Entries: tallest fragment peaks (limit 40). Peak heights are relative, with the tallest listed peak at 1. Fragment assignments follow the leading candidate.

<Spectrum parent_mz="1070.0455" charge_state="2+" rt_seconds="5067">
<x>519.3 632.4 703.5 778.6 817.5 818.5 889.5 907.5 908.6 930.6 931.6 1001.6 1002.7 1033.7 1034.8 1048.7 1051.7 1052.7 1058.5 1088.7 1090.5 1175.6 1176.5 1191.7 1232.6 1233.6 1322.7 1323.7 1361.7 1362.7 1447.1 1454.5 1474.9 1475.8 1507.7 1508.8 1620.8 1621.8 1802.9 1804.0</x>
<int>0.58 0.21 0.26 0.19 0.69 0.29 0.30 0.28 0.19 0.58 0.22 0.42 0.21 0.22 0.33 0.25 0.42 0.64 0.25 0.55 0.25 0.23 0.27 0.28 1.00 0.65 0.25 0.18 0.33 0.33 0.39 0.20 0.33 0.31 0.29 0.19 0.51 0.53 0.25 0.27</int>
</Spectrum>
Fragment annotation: 1232.6 y13, 817.5 y8, 1233.6 y13 isotope, 519.3 y5, 930.6 y9, 1088.7 y11, 1620.8 b15, 1001.6 y10, 1051.7 b9, 1362.7 y14 isotope, 1474.9 y15, 1361.7 y14, 1475.8 y15 isotope, 889.5 b7-H2O, 818.5 y8 isotope, 1507.7 b14, 907.5 b7, 1191.7 b11-H2O, 703.5 y7, 1802.9 b17-H2O, 1322.7 b12, 1175.6 y12, 931.6 y9 isotope, 632.4 y6, 1002.7 y10 isotope, 1508.8 b14 isotope, 778.6 b6, 908.6 b7 isotope, 1323.7 b12 isotope
Best candidate: MWVTFLEGSSALNALSLN(deam)GK
Probability: 0.95
Formula: C96H151N23O30S | Precursor error: +2.2 ppm | Share of listed intensity explained: 75% | Backbone bonds with an ion: 11 of 19 | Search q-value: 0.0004

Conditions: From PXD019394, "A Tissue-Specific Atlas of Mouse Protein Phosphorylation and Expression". Sample species: Mus musculus. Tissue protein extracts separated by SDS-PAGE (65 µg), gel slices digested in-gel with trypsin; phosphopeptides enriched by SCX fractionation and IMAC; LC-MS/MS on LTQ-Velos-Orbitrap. The sample: run type: fraction series; material: brain; extract: whole proteome, in-gel tryptic digest; fraction: 3. The sample was digested using trypsin. Fragmentation | CID. Fragment masses are of low resolution, good to about 0.5 m/z.